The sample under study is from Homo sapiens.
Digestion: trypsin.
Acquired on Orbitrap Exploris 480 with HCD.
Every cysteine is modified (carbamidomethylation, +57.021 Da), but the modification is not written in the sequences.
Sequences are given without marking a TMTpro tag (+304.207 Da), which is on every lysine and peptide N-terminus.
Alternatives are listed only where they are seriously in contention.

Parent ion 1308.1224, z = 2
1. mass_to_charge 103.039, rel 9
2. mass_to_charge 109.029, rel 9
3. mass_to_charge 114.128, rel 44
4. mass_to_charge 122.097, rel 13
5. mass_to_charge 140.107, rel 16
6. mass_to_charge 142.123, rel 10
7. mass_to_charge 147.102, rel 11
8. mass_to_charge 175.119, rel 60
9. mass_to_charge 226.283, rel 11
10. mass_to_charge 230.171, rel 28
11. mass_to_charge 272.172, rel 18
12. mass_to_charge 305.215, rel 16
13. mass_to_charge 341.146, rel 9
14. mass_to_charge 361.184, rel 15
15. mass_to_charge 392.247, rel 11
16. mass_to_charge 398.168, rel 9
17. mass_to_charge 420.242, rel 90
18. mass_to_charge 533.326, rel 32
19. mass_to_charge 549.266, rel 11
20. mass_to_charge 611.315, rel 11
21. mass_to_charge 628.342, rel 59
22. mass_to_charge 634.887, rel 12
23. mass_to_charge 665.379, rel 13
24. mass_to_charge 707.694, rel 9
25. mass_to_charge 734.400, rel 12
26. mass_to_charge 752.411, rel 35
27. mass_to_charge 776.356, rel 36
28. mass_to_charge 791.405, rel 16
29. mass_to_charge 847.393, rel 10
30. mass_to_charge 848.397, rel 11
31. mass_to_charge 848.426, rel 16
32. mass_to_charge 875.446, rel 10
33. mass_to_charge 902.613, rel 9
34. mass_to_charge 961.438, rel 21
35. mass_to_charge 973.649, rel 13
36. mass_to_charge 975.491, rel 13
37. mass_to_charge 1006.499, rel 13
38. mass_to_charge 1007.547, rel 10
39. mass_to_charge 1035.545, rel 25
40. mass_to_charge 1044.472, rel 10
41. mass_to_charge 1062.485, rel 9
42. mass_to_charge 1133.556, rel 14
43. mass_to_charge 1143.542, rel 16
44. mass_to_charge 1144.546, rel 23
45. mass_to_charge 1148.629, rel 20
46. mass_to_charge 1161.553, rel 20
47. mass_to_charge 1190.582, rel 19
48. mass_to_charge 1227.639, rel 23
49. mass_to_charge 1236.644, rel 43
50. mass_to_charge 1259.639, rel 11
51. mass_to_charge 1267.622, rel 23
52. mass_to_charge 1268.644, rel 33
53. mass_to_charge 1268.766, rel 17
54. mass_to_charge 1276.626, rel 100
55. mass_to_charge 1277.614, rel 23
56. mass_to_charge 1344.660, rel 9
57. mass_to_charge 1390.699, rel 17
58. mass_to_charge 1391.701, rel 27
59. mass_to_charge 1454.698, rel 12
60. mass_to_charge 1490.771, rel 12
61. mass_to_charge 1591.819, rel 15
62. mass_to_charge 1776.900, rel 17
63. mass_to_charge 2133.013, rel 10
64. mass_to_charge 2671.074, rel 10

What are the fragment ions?
420.24 is b1, 175.12 is y1, 628.34 is y6, 776.36 is b3, 533.33 is b2, 1391.70 is y14-CH4SO isotope, 1144.55 is b7-H2O isotope, 1277.61 is y13-CH4SO, 961.44 is b5, 1161.55 is b7, 1190.58 is y12-CH4SO, 1390.70 is y14-CH4SO, 1143.54 is b7-H2O, 305.22 is tag ion, 791.41 is y7, 361.18 is y3, 1133.56 is a7, 975.49 is y9-CH4SO, 1454.70 is y14, 392.25 is a1, 611.32 is y6-NH3, 848.40 is b4 isotope, 1044.47 is b6-H2O, 847.39 is b4, 1062.49 is b6

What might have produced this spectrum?
DLY[Phospho]ANTVLSGGTTM[Oxidation]YPGIADR (confident, 99%)

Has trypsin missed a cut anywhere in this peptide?
Count: 0.

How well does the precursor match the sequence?
Calculation gives m/z 1308.1228, hence an error of -0.3 ppm.